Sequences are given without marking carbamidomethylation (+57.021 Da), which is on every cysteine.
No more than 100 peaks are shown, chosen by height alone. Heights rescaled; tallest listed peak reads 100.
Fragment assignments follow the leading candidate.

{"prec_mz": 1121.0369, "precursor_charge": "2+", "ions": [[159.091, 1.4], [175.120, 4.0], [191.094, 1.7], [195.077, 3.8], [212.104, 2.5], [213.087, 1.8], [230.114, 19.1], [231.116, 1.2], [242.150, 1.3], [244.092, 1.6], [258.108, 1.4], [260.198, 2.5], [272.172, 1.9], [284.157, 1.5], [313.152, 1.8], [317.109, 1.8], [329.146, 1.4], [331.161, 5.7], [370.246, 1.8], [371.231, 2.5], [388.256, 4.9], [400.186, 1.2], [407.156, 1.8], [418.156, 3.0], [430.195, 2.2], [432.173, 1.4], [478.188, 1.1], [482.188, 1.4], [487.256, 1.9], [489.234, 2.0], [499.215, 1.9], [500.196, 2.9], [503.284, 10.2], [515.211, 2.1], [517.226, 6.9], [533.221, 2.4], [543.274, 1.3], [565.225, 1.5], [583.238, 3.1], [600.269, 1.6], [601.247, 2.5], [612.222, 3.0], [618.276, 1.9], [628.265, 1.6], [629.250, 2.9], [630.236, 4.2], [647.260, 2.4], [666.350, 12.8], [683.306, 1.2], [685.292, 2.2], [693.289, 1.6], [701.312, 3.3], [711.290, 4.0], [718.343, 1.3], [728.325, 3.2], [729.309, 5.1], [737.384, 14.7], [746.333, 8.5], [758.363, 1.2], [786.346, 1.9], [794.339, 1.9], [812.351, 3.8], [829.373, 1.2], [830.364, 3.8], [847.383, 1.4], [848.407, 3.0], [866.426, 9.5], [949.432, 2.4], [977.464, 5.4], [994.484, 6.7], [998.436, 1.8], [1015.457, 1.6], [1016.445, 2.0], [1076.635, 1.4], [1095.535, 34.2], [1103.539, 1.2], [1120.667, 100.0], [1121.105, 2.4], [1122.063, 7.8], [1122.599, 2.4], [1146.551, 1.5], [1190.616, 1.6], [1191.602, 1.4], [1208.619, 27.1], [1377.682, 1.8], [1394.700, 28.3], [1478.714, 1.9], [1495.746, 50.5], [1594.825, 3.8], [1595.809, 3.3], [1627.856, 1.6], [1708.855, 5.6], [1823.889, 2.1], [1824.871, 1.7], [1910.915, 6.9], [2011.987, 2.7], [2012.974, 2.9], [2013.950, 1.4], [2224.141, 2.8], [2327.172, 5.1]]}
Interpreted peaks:
y2: 260.198
y3: 388.256
y4: 503.284
y5: 666.350
y6: 737.384
y7: 866.426
y8: 994.484
y9: 1095.535
y10: 1208.619
y11: 1394.700
y12: 1495.746
y13: 1594.825
y14: 1708.855
y15: 1823.889
y16: 1910.915
b2: 230.114
b3: 331.161
b5: 533.221
b6: 647.260
b7: 746.333
b8: 847.383
b10: 1146.551
y3-H2O: 370.246
y3-NH3: 371.231
y8-NH3: 977.464
y10-H2O: 1190.616
y10-NH3: 1191.602
y11-NH3: 1377.682
y12-NH3: 1478.714
b2-H2O: 212.104
b2-NH3: 213.087
b3-H2O: 313.152
b4-H2O: 400.186
b5-H2O: 515.211
b6-H2O: 629.250
b6-NH3: 630.236
b7-H2O: 728.325
b7-NH3: 729.309
b8-H2O: 829.373
b8-NH3: 830.364
b9-H2O: 1015.457
b9-NH3: 1016.445
a7: 718.343
internal QL: 242.150
internal DQ: 244.092
internal QE: 258.108
internal SDN: 317.109
internal DNV: 329.146
internal YDQ: 407.156
internal TSDN: 418.156
internal DNVT: 430.195
internal QTSD: 432.173
Imm-W: 159.091
b2 13C: 231.116
First choice: TQTSDNVTWLTQEAYDQLK, confident, 99%
Mass error: -0.2 ppm; Intensity explained: 61%; Bond coverage: 16 of 18; Precursor neutral mass: 2240.059 Da; Order taken from the database: T1-Q2, L18-K19

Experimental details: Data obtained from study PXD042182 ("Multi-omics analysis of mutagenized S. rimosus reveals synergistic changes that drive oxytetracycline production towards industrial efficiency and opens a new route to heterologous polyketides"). Species sampled: Streptomyces rimosus subsp. rimosus. Sample details: material: cells. Proteolysis was carried out with trypsin. The mass spectrometer used for acquisition was Q Exactive HF. These are deconvoluted peaks, so an ion of higher charge, the precursor included, can appear at its 1+ m/z.